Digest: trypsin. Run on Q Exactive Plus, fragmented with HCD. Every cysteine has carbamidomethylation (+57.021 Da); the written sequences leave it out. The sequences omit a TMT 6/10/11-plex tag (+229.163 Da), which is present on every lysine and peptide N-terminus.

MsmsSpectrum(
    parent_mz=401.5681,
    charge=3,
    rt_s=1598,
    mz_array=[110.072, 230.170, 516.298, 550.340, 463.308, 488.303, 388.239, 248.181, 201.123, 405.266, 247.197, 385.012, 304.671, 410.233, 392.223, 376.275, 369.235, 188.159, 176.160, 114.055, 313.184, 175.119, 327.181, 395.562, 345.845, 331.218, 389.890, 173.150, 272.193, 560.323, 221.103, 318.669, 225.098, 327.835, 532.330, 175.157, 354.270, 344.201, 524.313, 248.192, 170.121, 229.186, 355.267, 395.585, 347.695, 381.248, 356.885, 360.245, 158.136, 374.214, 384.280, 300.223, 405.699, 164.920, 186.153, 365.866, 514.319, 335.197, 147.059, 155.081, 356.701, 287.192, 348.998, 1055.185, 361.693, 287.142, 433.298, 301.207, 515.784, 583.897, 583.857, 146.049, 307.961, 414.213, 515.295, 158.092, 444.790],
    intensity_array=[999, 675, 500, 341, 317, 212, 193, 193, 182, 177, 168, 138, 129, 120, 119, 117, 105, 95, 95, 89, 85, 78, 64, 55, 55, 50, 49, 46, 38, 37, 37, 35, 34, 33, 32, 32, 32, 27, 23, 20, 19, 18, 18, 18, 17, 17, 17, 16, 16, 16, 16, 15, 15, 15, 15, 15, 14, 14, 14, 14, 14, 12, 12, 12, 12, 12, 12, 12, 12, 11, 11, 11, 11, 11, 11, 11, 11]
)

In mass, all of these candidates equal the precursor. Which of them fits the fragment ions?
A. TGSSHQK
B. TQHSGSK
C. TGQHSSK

TGQHSSK, candidate C. Matched ions (b and y): 4 for A, 4 for B and 9 for C.

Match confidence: 0.98
Labelled peaks: 376.28 y1; 463.31 y2; 550.34 y3; 344.20 y4²⁺; 331.22 b1; 388.24 b2; 516.30 b3; 327.18 b4²⁺; 414.21 b6²⁺; 532.33 y3-H2O; 335.20 y4-H2O²⁺; 318.67 b4-NH3²⁺; 361.69 b5-H2O²⁺; 405.70 b6-NH3²⁺; 360.25 a2; 488.30 a3; 395.56 parent-H2O³⁺; 225.10 internal-HS; 110.07 immonium H; 230.17 whole tag